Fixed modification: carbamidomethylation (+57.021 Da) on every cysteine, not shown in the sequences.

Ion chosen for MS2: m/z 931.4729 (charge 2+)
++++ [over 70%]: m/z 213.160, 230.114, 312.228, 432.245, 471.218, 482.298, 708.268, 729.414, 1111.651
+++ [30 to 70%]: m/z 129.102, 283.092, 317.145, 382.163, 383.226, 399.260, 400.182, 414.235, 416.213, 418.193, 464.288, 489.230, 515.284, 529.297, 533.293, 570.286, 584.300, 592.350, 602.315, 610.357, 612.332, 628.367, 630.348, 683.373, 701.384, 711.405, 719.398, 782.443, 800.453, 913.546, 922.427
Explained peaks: 213.160 -> b2+ +VI, 515.284 -> b6+, 628.367 -> b7+ +I, 729.414 -> b8+ +T, 129.102 -> y1-H2O+, 383.226 -> b4-H2O+, 610.357 -> b7-H2O+
Proposed sequence: VITSGGITFCDQLWHK
Confidence in the match: fairly confident, 90%
Mods: only the fixed ones
Calculated monoisotopic mass: 1860.9193 Da
Precursor mass error: +6.4 ppm
Bonds covered: 4 of 15
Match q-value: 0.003
Taxon: Homo sapiens
Measured neutral mass: 1860.931 Da
Order not fixed by the main ion series: V1-I2, T3-G6, F9-K16

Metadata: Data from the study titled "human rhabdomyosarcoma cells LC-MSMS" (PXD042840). Sampled organism(s): Homo sapiens. Sample conditions: strain: RD cell line; EV-A71 strain H; material: cells; medium: DMEM with 2% FBS; treatment: EV-A71 infection + Pien Tze Huang; dose: 20 µg/mL Pien Tze Huang; MOI 0.01; time: 24 h. The digesting enzyme was trypsin. The fragmentation method was HCD, and the measurements were made on Q Exactive HF.